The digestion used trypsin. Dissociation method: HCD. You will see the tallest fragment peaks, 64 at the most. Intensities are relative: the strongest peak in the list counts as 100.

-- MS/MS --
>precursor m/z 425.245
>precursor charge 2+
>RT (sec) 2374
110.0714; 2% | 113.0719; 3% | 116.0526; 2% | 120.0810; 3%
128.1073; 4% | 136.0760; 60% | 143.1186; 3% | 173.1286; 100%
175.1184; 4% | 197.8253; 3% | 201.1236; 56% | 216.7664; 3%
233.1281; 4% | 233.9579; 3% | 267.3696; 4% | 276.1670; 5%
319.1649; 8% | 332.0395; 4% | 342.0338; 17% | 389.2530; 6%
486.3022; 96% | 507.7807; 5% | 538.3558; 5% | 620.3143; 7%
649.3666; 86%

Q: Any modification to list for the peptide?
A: Modifications to report: none.

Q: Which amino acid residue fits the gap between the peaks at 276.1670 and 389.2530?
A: A residue mass of 113.0841, that of leucine or isoleucine (L/I), matches the observed gap of 113.0860.

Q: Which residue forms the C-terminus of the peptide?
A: Arginine, R.

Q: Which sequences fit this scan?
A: SIYPITR
Confidence: very high, 99%
Alternatives: none found

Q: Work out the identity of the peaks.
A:
m/z 136.0760: imm Y
m/z 173.1286: a2
m/z 175.1184: y1
m/z 201.1236: b2
m/z 276.1670: y2
m/z 389.2530: y3
m/z 486.3022: y4
m/z 649.3666: y5